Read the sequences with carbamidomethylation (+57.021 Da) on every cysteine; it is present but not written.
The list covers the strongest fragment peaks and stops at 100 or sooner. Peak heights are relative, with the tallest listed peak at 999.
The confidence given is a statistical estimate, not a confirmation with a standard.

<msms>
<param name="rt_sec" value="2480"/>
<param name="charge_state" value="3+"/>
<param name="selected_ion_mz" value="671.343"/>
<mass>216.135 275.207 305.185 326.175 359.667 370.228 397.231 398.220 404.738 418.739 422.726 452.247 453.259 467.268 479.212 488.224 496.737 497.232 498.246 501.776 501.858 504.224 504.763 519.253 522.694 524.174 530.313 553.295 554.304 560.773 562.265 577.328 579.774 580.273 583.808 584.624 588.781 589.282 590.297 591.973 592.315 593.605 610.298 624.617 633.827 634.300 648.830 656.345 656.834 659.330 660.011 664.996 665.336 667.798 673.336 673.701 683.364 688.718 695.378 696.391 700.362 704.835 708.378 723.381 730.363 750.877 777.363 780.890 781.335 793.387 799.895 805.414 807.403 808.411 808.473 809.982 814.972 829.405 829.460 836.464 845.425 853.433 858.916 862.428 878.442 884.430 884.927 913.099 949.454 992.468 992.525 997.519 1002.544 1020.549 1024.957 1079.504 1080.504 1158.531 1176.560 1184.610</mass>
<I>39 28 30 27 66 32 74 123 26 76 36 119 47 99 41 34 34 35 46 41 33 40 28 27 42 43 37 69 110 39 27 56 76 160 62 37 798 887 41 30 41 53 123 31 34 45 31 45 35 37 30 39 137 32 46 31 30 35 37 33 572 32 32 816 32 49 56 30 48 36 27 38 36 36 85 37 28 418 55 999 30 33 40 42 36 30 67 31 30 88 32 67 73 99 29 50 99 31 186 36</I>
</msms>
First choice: IFHPDLLPSYEFTFASK
Confidence: 0.99
PTMs: none
Molecular formula: C98H138N20O26
Theoretical neutral mass: 2011.0091 Da
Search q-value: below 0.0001
Measured neutral mass: 2011.007 Da
Matched peaks:
| m/z | ion |
|---|---|
| 216.14 | y2-H2O |
| 305.19 | y3 |
| 370.23 | a3 |
| 398.22 | b3 |
| 418.74 | b7++ |
| 452.25 | y4 |
| 467.27 | b8++ |
| 488.22 | y8-NH3++ |
| 496.74 | y8++ |
| 501.78 | b9-H2O++ |
| 553.30 | y5 |
| 579.77 | y10-H2O++ |
| 580.27 | y10-NH3++ |
| 584.62 | y15+++ |
| 588.78 | y10++ |
| 589.28 | y10++ iso1 |
| 592.32 | b10++ |
| 610.30 | b5 |
| 656.83 | b11++ |
| 665.34 | precursor-H2O+++ |
| 700.36 | y6 |
| 723.38 | b6 |
| 730.36 | b12++ |
| 750.88 | y13-NH3++ |
| 780.89 | b13++ |
| 808.47 | a7 |
| 829.41 | y7 |
| 836.46 | b7 |
| 845.43 | b14-H2O++ |
| 992.47 | y8 |
| 1002.54 | b9-H2O |
| 1020.55 | b9 |
| 1079.50 | y9 |
| 1158.53 | y10-H2O |
| 1176.56 | y10 |

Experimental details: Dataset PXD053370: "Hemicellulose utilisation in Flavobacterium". Sample species: Flavobacterium sp. F52. Cultures harvested at mid-late growth, lysed by boiling in LDS buffer, single SDS-PAGE gel band excised, reduced/alkylated, trypsin digested; nanoLC-ESI-MS/MS on Orbitrap Fusion, 60 min gradient, 25 cm column; MaxQuant LFQ. Sample conditions: material: whole cells; medium: minimal A medium with glucose. enzyme=trypsin. Spectra were acquired on Orbitrap Fusion.